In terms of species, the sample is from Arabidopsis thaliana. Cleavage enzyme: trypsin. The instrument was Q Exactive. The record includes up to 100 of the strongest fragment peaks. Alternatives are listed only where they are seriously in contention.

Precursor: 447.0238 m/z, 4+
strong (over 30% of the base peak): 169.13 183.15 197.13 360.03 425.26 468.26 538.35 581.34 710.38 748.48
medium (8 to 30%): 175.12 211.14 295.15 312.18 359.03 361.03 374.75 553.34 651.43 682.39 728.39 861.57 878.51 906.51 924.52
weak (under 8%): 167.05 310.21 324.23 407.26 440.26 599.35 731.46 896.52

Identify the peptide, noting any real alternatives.
#1 ESLRLEPVIPILLHR 99%

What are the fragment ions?
748.48 y6 | 468.26 b4-H2O | 538.35 y4 | 197.13 internal PV | 169.13 internal PV-CO | 581.34 b5-H2O | 425.26 y3 | 710.38 b6-H2O | 183.15 internal IP-CO | 374.75 y6++ | 651.43 y5 | 175.12 y1 | 211.14 internal IP | 312.18 y2 | 924.52 b8 | 728.39 b6 | 861.57 y7 | 295.15 y2-NH3 | 906.51 b8-H2O | 324.23 internal IPI | 310.21 internal PVI | 896.52 a8 | 599.35 b5 | 731.46 y6-NH3 | 407.26 internal PVIP

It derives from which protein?
Cytochrome P450 83B1 (CYP83B1, O65782), residues 356 to 370; the same sequence is also encoded elsewhere (other genes: 2).

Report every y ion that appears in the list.
y1, y2, y3, y4, y5, y6 and y7.

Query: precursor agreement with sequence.
The calculated m/z equals 447.0241; accordingly, the error equals -0.6 ppm.